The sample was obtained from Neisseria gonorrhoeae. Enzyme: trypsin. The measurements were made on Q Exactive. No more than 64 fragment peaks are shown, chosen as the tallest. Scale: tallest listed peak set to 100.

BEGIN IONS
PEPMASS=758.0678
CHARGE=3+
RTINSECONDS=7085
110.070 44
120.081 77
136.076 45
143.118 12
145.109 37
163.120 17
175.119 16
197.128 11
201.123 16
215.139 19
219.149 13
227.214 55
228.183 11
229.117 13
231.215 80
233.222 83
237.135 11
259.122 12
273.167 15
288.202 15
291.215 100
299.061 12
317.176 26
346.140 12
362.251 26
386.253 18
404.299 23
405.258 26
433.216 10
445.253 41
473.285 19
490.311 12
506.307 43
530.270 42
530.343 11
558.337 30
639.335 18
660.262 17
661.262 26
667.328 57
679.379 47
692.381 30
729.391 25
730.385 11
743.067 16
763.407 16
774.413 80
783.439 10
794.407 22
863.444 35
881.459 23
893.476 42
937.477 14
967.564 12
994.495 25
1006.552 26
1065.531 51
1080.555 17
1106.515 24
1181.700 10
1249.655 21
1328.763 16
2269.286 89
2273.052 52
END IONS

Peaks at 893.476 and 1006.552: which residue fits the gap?
Taking the difference yields 113.076, in agreement with leucine or isoleucine (L/I), residue mass 113.084.

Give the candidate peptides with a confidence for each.
  [+144.1021]-QAADHLTAAGWLVDYVEIR - 0.99

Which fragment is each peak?
175.119 [y1+] | 288.202 [y2+] | 679.379 [y5+] | 794.407 [y6+] | 893.476 [y7+] | 1006.552 [y8+] | 1249.655 [y10+] | 273.167 [b1+] | 530.270 [b4+] | 667.328 [b5+] | 881.459 [b7+] | 1080.555 [b10+] | 863.444 [b7-H2O+] | 639.335 [a5+] | 110.070 [Imm-H] | 136.076 [Imm-Y] | 145.109 [whole tag]